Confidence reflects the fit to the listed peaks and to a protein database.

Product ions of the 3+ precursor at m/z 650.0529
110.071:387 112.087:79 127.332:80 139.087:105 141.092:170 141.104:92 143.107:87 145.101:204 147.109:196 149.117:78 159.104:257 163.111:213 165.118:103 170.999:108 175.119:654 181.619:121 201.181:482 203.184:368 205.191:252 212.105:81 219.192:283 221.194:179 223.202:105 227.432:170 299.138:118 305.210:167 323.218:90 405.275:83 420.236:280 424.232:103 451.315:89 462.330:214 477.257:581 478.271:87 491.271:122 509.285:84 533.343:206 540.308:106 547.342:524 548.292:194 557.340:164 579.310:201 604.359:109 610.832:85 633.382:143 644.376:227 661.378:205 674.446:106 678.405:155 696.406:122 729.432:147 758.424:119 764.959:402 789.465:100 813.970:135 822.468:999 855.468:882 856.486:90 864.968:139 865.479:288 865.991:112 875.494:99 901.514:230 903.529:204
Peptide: unassigned

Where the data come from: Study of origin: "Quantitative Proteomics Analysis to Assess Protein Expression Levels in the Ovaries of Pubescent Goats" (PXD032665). The sample derives from Capra hircus. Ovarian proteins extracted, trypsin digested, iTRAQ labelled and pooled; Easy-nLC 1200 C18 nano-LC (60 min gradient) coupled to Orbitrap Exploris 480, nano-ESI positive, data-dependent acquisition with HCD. Conditions of this sample: strain: Anhui white goat; material: ovary; itraq mix: prepubertal and pubertal ovaries. The protein sample was treated with trypsin for digestion.